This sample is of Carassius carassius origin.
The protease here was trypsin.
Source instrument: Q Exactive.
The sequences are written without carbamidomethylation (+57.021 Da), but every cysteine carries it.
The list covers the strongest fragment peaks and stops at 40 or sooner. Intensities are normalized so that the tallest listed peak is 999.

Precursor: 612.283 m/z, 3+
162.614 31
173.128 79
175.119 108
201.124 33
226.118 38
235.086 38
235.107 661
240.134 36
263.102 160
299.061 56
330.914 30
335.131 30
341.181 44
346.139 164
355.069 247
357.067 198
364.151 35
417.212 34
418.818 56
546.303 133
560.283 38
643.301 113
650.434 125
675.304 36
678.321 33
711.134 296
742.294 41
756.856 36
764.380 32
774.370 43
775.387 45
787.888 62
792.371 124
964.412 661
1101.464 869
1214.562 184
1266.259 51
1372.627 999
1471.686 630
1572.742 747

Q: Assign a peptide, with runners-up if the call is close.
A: DFTVSALHGDMDQKDR, probability 99%

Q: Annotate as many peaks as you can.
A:
m/z 173.128: int TV-28
m/z 175.119: y1
m/z 201.124: int TV
m/z 235.107: a2
m/z 263.102: b2
m/z 346.139: b3-18
m/z 364.151: b3
m/z 546.303: y4
m/z 643.301: y11^2
m/z 792.371: y6
m/z 964.412: y8
m/z 1101.464: y9
m/z 1214.562: y10
m/z 1372.627: y12
m/z 1471.686: y13
m/z 1572.742: y14

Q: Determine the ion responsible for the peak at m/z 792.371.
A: m/z 792.371 is identified as y6, representing the last 6 residues (MDQKDR), charge 1+.

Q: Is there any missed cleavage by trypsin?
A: n = 1; after K14.